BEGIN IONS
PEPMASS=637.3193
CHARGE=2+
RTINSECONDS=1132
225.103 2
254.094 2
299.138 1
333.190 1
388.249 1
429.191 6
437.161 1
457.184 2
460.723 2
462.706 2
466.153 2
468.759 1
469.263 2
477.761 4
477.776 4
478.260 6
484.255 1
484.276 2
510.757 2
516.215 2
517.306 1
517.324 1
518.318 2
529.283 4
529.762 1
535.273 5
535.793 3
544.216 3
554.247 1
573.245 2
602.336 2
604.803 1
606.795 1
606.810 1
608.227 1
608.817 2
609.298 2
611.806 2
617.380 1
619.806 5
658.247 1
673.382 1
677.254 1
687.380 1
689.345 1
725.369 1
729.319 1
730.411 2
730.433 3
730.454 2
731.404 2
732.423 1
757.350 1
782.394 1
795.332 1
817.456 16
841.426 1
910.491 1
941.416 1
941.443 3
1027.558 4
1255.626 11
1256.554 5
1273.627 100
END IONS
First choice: GFDHSGGVAIGTR
Probability correct: 99%
PTMs: none
Chemical formula: C54H84N18O18
Share of listed intensity explained: 59%
Bond coverage: 8 of 12
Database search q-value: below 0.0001
Protein: ABC transporter, permease protein (BruAb1_0837, Q57DT0)
Position in protein: 148-160
Protein's organism: Brucella abortus
Residues the ladder does not order: A9-I10, G11-R13
Peak identities:
| m/z | ion |
|---|---|
| 333.190 | y3 |
| 517.306 | y5 |
| 730.411 | y8 |
| 817.456 | y9 |
| 477.761 | y10++ |
| 535.273 | y11++ |
| 608.817 | y12++ |
| 457.184 | b4 |
| 544.216 | b5 |
| 658.247 | b7 |
| 941.443 | b10 |
| 468.759 | y10-H2O++ |
| 429.191 | a4 |
| 1273.627 | prec |

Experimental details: Organism: Brucella abortus. Sample conditions: material: cell lysate; extract: Strep-tag affinity pull-down of MpcA (MagStrep XT beads). enzyme=trypsin. The instrument used was timsTOF Pro.